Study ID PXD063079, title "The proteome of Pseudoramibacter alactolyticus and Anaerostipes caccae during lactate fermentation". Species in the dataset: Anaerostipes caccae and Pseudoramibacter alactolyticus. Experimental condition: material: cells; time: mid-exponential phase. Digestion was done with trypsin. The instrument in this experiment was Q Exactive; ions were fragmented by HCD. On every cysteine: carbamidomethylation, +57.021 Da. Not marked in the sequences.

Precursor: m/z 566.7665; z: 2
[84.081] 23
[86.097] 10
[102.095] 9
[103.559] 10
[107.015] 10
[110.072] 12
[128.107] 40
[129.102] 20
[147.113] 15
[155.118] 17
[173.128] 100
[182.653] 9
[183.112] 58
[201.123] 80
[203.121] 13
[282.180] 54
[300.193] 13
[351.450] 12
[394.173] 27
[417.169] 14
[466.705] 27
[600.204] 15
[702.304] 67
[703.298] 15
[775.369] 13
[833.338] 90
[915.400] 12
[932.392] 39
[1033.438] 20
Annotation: 147.113: y1, 394.173: y3, 702.304: y6, 833.338: y7, 417.169: y7 2+, 932.392: y8, 466.705: y8 2+, 1033.438: y9, 201.123: b2, 300.193: b3, 129.102: y1-H2O, 183.112: b2-H2O, 282.180: b3-H2O, 173.128: a2, 84.081: K-NH3 immonium, 110.072: H immonium
Peptide call: VTVMGNHCSK 99%
Formula: C45H77N15O15S2
Calculated monoisotopic mass: 1131.5165 Da
Precursor error: +1.7 ppm
Explained intensity: 78%
Cleavages seen: 6 of 9
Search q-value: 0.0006